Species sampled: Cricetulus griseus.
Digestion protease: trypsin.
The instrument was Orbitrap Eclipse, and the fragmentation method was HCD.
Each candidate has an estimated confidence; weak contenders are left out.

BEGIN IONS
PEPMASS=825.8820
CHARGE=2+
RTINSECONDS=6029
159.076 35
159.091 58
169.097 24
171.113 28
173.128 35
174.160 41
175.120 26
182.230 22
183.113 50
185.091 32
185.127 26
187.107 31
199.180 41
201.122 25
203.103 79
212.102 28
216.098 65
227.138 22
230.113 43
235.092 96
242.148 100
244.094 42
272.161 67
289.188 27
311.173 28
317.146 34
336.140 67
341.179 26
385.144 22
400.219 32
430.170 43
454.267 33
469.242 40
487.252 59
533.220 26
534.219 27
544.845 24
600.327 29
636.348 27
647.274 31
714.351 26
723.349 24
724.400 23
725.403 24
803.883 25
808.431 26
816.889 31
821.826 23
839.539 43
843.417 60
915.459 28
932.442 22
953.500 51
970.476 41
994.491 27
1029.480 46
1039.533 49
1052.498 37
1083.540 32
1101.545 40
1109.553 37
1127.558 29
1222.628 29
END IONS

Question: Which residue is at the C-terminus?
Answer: D, aspartate.

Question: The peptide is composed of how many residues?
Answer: It has 15 residues.

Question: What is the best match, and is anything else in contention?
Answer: SALQSINEWASQTTD, probability 0.99

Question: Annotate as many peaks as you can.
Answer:
159.076 b2+
159.091 imm. W
235.092 y2+
272.161 b3+
317.146 int. SQT
336.140 y3+
400.219 b4+
430.170 int. NEW
469.242 b5-H2O+
487.252 b5+
533.220 y5-H2O+
600.327 b6+
816.889 p-H2O++
843.417 b8+
1029.480 b9+

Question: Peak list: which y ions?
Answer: y2 and y3.

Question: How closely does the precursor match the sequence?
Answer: The theoretical value, m/z 825.8839, yields a relative error of -2.3 ppm.

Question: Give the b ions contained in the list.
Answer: b2, b3, b4, b5, b6, b8 and b9.

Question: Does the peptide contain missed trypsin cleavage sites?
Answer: None present.